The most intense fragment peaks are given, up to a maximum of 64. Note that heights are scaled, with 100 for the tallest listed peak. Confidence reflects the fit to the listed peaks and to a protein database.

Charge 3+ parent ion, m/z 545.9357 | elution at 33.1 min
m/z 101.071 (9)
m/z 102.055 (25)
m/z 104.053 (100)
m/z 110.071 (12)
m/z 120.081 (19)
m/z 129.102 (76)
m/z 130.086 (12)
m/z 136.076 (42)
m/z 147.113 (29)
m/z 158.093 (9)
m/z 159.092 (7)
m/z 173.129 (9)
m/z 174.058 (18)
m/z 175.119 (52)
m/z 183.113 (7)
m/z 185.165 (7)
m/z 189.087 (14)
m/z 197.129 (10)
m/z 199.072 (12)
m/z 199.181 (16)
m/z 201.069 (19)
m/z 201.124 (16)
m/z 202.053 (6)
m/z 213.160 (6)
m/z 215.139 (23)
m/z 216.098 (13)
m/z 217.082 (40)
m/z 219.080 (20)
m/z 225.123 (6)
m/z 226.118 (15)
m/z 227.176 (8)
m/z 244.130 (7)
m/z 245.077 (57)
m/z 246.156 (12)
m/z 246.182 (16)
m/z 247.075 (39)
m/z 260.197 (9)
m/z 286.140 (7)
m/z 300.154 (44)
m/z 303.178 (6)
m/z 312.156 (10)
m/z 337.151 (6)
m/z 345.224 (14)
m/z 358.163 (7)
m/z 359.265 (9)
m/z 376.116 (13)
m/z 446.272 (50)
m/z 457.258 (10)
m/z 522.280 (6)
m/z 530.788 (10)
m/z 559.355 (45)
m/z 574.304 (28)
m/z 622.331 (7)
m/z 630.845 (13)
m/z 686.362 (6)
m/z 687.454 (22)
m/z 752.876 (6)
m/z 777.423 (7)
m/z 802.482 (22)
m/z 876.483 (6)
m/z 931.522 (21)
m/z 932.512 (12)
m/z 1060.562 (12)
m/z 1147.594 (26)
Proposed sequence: MDELSEEDKLTVAR (99%)
Mods: none | Chemical formula: C67H114N18O27S | Monoisotopic mass: 1634.7822 Da | Precursor mass error: +1.9 ppm | Matched intensity: 62% | Cleavages seen: 13 of 13
What each peak is: imm(E) 102.055 | imm(M) 104.053 | y1-NH3 158.093 | int(LS-CO) 173.129 | y1 175.119 | int(LS-H2O) 183.113 | int(SE-CO) 189.087 | int(LT-H2O) 197.129 | int(SE-H2O) 199.072 | int(LS) 201.124 | int(LT) 215.139 | int(SE) 217.082 | a2 219.080 | int(DK) 244.130 | int(DE) 245.077 | y2 246.156 | b2 247.075 | y3 345.224 | int(DEL) 358.163 | b3 376.116 | y4 446.272 | y8-H2O 2+ 457.258 | y9 2+ 530.788 | y5 559.355 | y10 2+ 574.304 | y11-NH3 2+ 622.331 | y11 2+ 630.845 | y12-H2O 2+ 686.362 | y6 687.454 | y13 2+ 752.876 | y7 802.482 | y8 931.522 | y9 1060.562 | y10 1147.594

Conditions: Protein digestion was performed with trypsin. Acquisition: HCD on Q Exactive Plus.